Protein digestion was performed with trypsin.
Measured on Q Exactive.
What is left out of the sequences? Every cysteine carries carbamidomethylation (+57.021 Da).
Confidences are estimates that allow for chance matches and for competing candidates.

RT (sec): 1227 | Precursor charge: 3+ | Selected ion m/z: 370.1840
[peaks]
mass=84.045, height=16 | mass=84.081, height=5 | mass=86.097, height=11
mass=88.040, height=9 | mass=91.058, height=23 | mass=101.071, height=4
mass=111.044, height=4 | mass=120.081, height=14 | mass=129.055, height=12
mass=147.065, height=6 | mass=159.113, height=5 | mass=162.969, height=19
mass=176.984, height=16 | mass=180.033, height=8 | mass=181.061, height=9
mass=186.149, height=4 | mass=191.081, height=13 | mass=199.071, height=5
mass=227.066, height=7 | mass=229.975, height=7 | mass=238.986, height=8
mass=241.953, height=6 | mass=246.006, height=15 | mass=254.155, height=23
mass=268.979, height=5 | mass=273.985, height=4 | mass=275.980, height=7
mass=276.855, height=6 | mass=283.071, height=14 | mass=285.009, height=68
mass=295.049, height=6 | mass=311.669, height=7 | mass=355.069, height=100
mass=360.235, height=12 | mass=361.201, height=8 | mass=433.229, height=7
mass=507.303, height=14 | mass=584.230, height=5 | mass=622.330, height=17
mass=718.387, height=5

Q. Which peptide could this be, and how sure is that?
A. QDGSVDFGRK
Confidence: confident

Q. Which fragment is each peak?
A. 360.235 -> y3, 507.303 -> y4, 254.155 -> y4^2+, 622.330 -> y5, 311.669 -> y5^2+, 361.201 -> y6^2+, 433.229 -> y8^2+, 227.066 -> b2-17, 584.230 -> b6-18, 101.071 -> a1, 84.045 -> imm Q-17, 84.081 -> imm K-17, 88.040 -> imm D, 120.081 -> imm F

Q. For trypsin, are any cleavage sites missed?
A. missed=1; after R9.

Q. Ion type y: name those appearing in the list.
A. y3, y4, y5, y6 and y8.

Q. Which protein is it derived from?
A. Fibrinogen beta chain (Fgb, Q8K0E8), residues 276 to 285.